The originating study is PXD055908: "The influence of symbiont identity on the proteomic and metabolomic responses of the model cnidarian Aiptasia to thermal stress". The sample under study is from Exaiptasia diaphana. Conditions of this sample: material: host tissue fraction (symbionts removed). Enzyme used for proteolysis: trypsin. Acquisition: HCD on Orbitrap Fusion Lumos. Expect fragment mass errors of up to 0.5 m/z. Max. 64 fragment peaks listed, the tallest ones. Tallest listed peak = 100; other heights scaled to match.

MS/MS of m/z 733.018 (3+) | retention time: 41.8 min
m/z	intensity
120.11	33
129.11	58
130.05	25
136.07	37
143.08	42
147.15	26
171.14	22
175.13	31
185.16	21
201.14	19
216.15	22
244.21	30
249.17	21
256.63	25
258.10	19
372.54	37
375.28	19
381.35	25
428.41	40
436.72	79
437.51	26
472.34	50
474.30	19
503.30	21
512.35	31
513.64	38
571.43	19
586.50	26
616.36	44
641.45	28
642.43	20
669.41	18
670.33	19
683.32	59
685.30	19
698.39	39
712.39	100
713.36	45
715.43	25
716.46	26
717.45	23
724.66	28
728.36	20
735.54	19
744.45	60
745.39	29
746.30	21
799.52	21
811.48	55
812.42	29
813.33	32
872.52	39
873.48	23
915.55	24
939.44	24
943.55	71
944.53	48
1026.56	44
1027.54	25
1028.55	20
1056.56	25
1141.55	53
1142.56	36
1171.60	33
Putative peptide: [+57.0215]-C[+57.0215]RELQQALDSQVAEHAER
Estimated confidence: possible
Also possible: C[+57.0215]RE[+57.0215]LQQALDSQVAEHAER, unlikely
Same sequence; the site is what is uncertain.
Neutral mass: 2196.032 Da
Assigned peaks (first sequence): y1 (175.13), y4²⁺ (256.63), y3 (375.28), y10³⁺ (381.35), b7²⁺ (472.34), b3 (503.30), y4 (512.35), y9²⁺ (513.64), y10²⁺ (571.43), b9²⁺ (586.50), b4 (616.36), y5 (641.45), y6 (712.39), y6+i (713.36), a5 (716.46), b5 (744.45), b5+i (745.39), y7 (811.48), y7+i (812.42), b6 (872.52), b6+i (873.48), a7 (915.55), y8 (939.44), b7 (943.55), b7+i (944.53), y9 (1026.56), y9+i (1027.54), b8 (1056.56), y10 (1141.55), y10+i (1142.56), b9 (1171.60)